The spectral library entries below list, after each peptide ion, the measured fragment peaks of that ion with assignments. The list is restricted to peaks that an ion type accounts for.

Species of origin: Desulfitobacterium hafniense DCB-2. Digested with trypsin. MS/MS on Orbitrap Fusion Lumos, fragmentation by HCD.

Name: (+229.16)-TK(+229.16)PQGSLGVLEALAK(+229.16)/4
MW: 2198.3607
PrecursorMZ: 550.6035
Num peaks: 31
102.056 39 Imm-E
157.135 56 internal AL-CO
185.130 26 internal AL
215.141 23 internal LE-CO
230.172 90 tag ion
243.136 77 internal LE
314.174 19 internal LEA
344.745 32 b2++
376.280 325 y1
447.318 736 y2
457.302 33 b4++
485.813 38 b5++
515.332 40 y8++
520.324 41 b6-H2O++
529.330 191 b6++
560.403 231 y3
571.874 70 y9++
576.867 15 b7-H2O++
585.872 150 b7++
605.377 23 b8-H2O++
614.383 999 b8++
631.441 155 y4
663.918 715 b9++
688.483 35 b2
720.460 281 b10++
742.473 21 y5-H2O
760.484 79 y5
784.982 249 b11++
820.501 60 b12++
1227.757 39 b8
1326.826 18 b9
Confidence: almost certain, 99%

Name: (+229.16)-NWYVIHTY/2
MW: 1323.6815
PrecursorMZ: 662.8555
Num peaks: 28
110.072 806 Imm-H
136.077 79 Imm-Y
159.093 18 Imm-W
182.083 53 y1
211.121 29 internal HT-CO
221.105 25 internal HT-H2O
223.157 26 internal IH-CO
230.172 85 tag ion
239.116 195 internal HT
251.153 86 internal IH
283.132 51 y2
316.221 38 a1
344.217 221 b1
402.181 168 y3-H2O
420.192 72 y3
502.303 144 a2
515.267 25 y4-H2O
530.298 421 b2
572.318 31 b7++
653.849 34 precursor-H2O++
665.368 173 a3
676.336 31 b3-NH3
693.363 999 b3
764.437 125 a4
775.404 21 b4-NH3
792.432 977 b4
877.521 64 a5
905.517 384 b5
Confidence: almost certain, 99%

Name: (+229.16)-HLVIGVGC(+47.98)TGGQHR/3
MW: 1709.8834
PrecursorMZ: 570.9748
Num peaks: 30
110.072 92 Imm-H
175.121 249 y1
230.173 166 tag ion
240.663 87 b2++
249.135 58 y4++
277.646 294 y5++
290.198 86 b3++
295.154 45 y2-NH3
312.181 341 y2
319.165 60 y6-H2O++
328.171 237 y6++
339.238 86 a1
367.233 756 b1
375.251 68 b5++
440.241 108 y3
452.323 90 a2
480.318 999 b2
497.263 190 y4
537.258 77 y5-NH3
551.393 85 a3
554.285 614 y5
579.388 756 b3
638.307 65 y6-NH3
655.333 539 y6
692.473 139 b4
749.494 301 b5
806.328 63 y7
863.350 150 y8
905.585 49 b7
1019.441 81 y10
Confidence: highly likely, 90%